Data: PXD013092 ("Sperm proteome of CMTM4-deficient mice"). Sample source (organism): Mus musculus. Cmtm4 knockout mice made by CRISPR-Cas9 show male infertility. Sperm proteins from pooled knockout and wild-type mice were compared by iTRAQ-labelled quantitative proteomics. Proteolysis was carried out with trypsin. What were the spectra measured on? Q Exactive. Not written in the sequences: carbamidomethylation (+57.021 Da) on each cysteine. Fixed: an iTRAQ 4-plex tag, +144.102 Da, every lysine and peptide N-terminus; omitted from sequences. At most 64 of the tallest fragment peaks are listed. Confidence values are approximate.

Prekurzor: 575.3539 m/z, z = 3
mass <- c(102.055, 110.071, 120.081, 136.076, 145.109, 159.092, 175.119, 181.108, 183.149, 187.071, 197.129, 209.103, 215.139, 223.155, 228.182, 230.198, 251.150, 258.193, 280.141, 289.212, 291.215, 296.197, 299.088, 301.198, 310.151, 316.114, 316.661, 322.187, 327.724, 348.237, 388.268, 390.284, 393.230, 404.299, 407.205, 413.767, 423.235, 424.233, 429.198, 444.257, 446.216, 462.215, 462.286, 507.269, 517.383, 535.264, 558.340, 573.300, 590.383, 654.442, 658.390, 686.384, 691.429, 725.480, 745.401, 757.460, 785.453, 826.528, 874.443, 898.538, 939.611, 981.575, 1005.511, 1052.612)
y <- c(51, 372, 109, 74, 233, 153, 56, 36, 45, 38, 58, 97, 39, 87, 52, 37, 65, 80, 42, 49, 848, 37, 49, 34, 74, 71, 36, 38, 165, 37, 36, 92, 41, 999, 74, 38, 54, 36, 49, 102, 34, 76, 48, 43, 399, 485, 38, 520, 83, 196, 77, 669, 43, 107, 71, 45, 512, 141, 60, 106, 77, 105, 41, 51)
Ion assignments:
102.055 → immonium E
110.071 → immonium H
145.109 → tag ion
181.108 → int(AH-CO)
187.071 → int(GE)
197.129 → int(IT-H2O)
209.103 → int(AH)
215.139 → int(IT)
223.155 → int(HI-CO)
230.198 → a1+
251.150 → int(HI)
258.193 → b1+
291.215 → y1+
310.151 → int(TAH)
316.114 → int(GEE)
322.187 → int(AHI)
327.724 → y4++
404.299 → y2+
413.767 → y6++
423.235 → int(ITAH)
429.198 → int(GEEI)
444.257 → b3+
517.383 → y3+
573.300 → b4+
654.442 → y4+
658.390 → a5+
686.384 → b5+
725.480 → y5+
757.460 → a6+
785.453 → b6+
826.528 → y6+
898.538 → b7+
939.611 → y7+
981.575 → b8-H2O+
1052.612 → b9-H2O+
Assignment: IGEEIVITAHILK
Probability: 99%
Not ruled out: none in contention
Formula: C74[13C]6H138N18[15N]2O21
Theoretical neutral mass: 1723.0487 Da
Precursor mass error: -5.1 ppm
Cleavages seen: 11 of 12
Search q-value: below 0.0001
From protein: Acyl-coenzyme A thioesterase 13 (Acot13, Q9CQR4)
Taxon: Mus musculus
Observed mass: 1723.040 Da